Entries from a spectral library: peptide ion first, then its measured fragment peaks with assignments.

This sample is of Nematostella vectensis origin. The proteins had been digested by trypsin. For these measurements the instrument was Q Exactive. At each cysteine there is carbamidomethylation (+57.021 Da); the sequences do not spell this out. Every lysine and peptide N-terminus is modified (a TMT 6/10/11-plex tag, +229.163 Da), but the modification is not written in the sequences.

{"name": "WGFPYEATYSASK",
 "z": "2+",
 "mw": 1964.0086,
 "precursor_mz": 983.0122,
 "peak_mz": [230.1696, 1900.9966, 620.3376, 1345.6801, 592.3426, 317.2015, 473.2697, 176.1592, 376.2748, 1807.8779, 463.3067, 416.2487, 289.2063, 1584.8038, 248.1802, 558.2028, 1743.8657, 534.3441, 487.1659, 188.1592, 956.5222, 621.3775, 175.1186, 885.4863, 1009.4963, 388.2538, 784.4378, 1549.7653, 1085.5656, 906.9849, 1026.6029, 1080.5330, 629.2390, 874.4007, 1806.8746, 973.9977, 388.0979, 1490.7880, 1604.8326, 880.4529, 1742.8724, 827.5533, 1583.7963, 136.0754, 689.4126, 390.1653, 110.0714, 586.3386, 504.3328, 950.4992, 1735.8468, 1181.5806, 158.1356, 358.2281, 1123.5554, 120.0808, 229.1661, 1882.9924, 261.1230, 802.4943, 286.1504, 1172.6476, 233.1279, 913.9926],
 "y": [100, 68, 29, 28, 25, 23, 23, 22, 20, 18, 17, 15, 14, 12, 12, 11, 11, 10, 10, 10, 9, 9, 8, 8, 8, 7, 7, 7, 6, 6, 5, 5, 5, 5, 5, 5, 5, 5, 5, 5, 5, 4, 4, 4, 4, 4, 4, 4, 4, 4, 4, 4, 3, 3, 3, 3, 3, 3, 3, 3, 3, 3, 3, 3],
 "assignment": ["cleaved tag", "", "b3", "y10", "a3", "", "b2", "", "y1", "", "y2", "b1", "", "", "", "", "", "y3", "", "", "y7", "y4", "", "y6", "b6", "a1", "y5", "y12", "y8", "", "", "b7", "", "", "", "p-18^2+", "", "", "", "b5", "", "", "", "imm Y", "", "internal PYE", "", "", "", "", "", "b8", "", "", "", "imm F", "", "", "", "", "", "", "", ""]}
Confidence in the match: 0.99

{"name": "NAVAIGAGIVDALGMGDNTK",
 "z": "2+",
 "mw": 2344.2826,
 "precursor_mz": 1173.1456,
 "peak_mz": [585.3522, 514.3161, 415.2481, 230.1689, 591.3629, 698.4357, 344.2111, 951.4717, 1135.5917, 376.2737, 755.4570, 883.5146, 387.2533, 763.4104, 826.4934, 486.3210, 477.3210, 996.5994, 1210.6923, 1647.8473, 176.1587, 1250.6180, 1064.5547, 1349.6836, 894.4501, 1832.9724, 670.4414, 316.2162, 2328.2703, 2189.1541, 1761.9379, 1519.7932, 188.1586, 557.3575, 1095.6666, 706.3902, 1281.7299, 100.1033, 1831.9658, 1760.9314, 1755.9254, 574.3361, 968.6008, 1932.0403, 242.1486, 2188.1606, 299.1698, 1590.8304, 798.4954, 1462.7614, 568.3265, 584.3528, 1394.8098, 1630.8336, 247.1956, 2171.1367, 497.2896, 158.1351, 1233.5946, 171.1120, 271.1751, 2003.0601, 1451.8378, 933.4570],
 "y": [100, 77, 69, 55, 46, 45, 32, 30, 28, 22, 22, 21, 21, 20, 16, 16, 15, 12, 12, 12, 11, 11, 11, 10, 9, 9, 8, 8, 8, 7, 7, 6, 6, 6, 5, 5, 5, 4, 4, 3, 3, 3, 3, 3, 3, 3, 3, 3, 3, 3, 2, 2, 2, 2, 2, 2, 2, 2, 2, 2, 2, 2, 2, 2],
 "assignment": ["b4", "b3", "b2", "cleaved tag", "y3", "b5", "b1", "y7", "y9", "y1", "b6", "b8", "a2", "y5", "b7", "a3", "y2", "b9", "b11", "y15", "", "y10", "y8", "y11", "y6", "", "a5", "a1", "", "", "y16 13C", "y13", "", "a4", "b10", "y4", "b12", "", "y17", "y16", "", "y3-17", "a9", "", "internal AVA", "", "internal IGAG", "y14", "a7", "y12", "b4-17", "", "b13", "y15-17", "", "", "b3-17", "", "y10-17", "internal AV", "", "", "b14", "y7-18"]}
Confidence in the match: 0.99